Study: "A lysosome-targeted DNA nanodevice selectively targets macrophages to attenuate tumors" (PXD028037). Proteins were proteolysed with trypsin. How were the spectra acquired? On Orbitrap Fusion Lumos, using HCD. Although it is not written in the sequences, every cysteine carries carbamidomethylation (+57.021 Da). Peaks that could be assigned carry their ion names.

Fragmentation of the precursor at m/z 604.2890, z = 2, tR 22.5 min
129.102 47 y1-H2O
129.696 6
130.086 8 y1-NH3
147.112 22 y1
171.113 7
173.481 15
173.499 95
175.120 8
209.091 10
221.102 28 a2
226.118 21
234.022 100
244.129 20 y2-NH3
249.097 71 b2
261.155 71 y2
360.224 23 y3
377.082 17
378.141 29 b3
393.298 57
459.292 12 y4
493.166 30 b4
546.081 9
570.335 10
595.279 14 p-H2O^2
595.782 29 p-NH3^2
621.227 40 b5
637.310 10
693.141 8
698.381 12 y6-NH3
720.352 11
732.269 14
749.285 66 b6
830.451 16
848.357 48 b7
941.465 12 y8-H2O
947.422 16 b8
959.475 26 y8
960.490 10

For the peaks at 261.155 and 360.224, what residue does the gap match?
A difference of 99.069 is observed; it matches valine (V), residue mass 99.068.

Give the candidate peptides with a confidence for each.
[Gln->pyro-Glu]-QHEDQQVVNK
Chance of being right: 99%

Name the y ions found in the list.
y1, y2, y3, y4 and y8.

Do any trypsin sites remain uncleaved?
Zero missed sites.